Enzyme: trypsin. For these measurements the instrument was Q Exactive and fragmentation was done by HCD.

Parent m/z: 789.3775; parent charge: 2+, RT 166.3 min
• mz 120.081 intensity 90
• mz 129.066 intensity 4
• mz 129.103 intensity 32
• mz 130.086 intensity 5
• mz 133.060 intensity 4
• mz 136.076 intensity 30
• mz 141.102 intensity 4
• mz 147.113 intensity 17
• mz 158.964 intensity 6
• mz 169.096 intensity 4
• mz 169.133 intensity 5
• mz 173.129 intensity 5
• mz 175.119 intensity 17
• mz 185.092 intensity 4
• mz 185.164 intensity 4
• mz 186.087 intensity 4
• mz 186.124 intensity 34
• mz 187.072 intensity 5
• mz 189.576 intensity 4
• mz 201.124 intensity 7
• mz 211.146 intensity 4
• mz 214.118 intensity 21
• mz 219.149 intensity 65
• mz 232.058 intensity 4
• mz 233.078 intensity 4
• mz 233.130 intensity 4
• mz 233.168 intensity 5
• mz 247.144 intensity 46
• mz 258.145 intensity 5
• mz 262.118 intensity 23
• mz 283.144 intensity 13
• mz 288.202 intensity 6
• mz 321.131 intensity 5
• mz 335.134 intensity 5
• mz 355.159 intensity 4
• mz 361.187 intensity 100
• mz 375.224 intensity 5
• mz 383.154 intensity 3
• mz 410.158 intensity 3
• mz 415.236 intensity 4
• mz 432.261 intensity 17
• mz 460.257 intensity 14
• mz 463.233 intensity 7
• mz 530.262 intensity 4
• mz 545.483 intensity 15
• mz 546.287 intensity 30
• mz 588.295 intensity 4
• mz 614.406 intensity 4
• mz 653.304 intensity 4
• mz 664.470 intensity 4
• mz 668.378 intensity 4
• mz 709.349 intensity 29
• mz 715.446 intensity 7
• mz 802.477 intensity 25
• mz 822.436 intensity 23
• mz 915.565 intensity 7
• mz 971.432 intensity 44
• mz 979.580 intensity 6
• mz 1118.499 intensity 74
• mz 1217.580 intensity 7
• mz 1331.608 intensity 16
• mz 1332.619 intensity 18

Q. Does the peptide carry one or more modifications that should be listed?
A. Yes. The peptide carries the following: methylthio (MMTS) blocking on C6.

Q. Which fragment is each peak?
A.
147.113	y1 +K
375.224	y3 +VE
546.287	y5 +GN
709.349	y6 +Y
822.436	y7 +L
971.432	y8 +C(+45.99)
1118.499	y9 +F
1217.580	y10 +V
1331.608	y11 +N
247.144	b2 +VF
361.187	b3 +N
460.257	b4 +V
129.103	y1-H2O
130.086	y1-NH3
258.145	y2-H2O
219.149	a2
432.261	a4
186.124	internal NV-CO
214.118	internal NV
262.118	internal FN
335.134	internal YGN
410.158	internal FC(+45.99)L
120.081	imm. F
136.076	imm. Y
1332.619	y11 iso1

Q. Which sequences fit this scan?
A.
- VFNVFC(+45.99)LYGNVEK [99%]
Likely co-fragmented peptide: KPLVIIAEDVDGEALSTLVLNR [z=3] - y1 175.119, y6 715.446, y7 802.477, y8 915.565, b9 979.580